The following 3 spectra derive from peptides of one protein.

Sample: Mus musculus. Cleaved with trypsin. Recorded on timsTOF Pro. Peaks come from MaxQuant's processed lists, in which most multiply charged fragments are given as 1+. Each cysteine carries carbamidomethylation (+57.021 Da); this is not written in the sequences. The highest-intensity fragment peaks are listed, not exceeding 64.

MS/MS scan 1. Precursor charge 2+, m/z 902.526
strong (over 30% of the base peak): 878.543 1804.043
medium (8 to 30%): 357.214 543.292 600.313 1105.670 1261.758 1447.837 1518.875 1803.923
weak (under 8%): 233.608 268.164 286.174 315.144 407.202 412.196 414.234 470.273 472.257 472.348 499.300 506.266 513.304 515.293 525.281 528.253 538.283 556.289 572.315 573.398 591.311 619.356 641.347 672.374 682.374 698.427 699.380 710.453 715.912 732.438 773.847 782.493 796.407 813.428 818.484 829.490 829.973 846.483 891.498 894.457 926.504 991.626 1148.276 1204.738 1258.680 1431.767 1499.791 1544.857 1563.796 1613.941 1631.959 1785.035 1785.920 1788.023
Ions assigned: b3-18 = 268.16 | b3 = 286.17 | AWG internal = 315.14 | b4 = 357.21 | PAHT internal = 407.20 | TLAW internal = 472.26 | y4 = 472.35 | a5 = 515.29 | b5-18 = 525.28 | b5 = 543.29 | a6 = 572.32 | y5 = 573.40 | b6 = 600.31 | PAHTVI internal = 619.36 | b7 = 699.38 | y6 = 710.45 | y13-17^2+ = 715.91 | b8 = 813.43 | y8 = 878.54 | b9 = 926.50 | y9 = 991.63 | y10 = 1105.67 | y11 = 1204.74 | y12 = 1261.76 | b14 = 1431.77 | y13 = 1447.84 | y14 = 1518.88 | b15 = 1544.86 | y15-18 = 1613.94 | y15 = 1631.96 | prec = 1804.04
Best match: ATLAWGVNLPAHTVIIK, 0.99

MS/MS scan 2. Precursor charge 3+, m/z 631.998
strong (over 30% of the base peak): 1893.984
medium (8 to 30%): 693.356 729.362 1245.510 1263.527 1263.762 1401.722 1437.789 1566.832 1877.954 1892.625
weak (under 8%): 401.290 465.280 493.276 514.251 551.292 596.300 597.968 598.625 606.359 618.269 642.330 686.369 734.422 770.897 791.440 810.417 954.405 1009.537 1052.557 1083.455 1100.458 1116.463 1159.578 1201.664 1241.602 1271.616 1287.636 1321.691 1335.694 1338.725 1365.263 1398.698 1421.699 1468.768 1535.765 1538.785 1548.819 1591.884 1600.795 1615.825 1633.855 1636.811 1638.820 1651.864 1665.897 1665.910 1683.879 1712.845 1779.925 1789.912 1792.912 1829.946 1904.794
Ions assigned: a4 = 465.28 | b4 = 493.28 | y14^3+ = 551.29 | b5 = 606.36 | y5 = 642.33 | b12-18^2+ = 686.37 | y6 = 729.36 | b6 = 734.42 | b7 = 791.44 | b9 = 1052.56 | y11-17 = 1271.62 | y12 = 1401.72 | y13 = 1538.79 | y14-18 = 1633.86 | y14 = 1651.86 | prec = 1893.98
Best match: LELHIQGFNISHTQTR, 0.99

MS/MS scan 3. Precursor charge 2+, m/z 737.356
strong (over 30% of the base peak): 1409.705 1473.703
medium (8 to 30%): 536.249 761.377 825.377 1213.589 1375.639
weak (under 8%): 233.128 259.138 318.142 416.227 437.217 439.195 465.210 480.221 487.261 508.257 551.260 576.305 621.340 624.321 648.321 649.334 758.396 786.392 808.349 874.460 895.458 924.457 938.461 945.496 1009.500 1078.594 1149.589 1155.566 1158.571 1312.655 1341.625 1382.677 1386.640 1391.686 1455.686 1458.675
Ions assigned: a2 = 233.13 | y2-17 = 259.14 | b3 = 318.14 | y4-64 = 416.23 | a4 = 437.22 | YGFA internal = 439.20 | b4 = 465.21 | y4 = 480.22 | y5-64 = 487.26 | a5 = 508.26 | b5 = 536.25 | y5 = 551.26 | a6 = 621.34 | y6-64 = 624.32 | b6 = 649.33 | a7 = 758.40 | y7-64 = 761.38 | b7 = 786.39 | y7-17 = 808.35 | y7 = 825.38 | y8-64 = 874.46 | y8 = 938.46 | y9-64 = 945.50 | y9 = 1009.50 | y11-64 = 1149.59 | y11 = 1213.59 | y12-64 = 1312.66 | prec = 1473.70
Best match: PYGFAIHHAGM(ox)TR, 0.99

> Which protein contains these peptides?
U5 small nuclear ribonucleoprotein 200 kDa helicase (Snrnp200, Q6P4T2).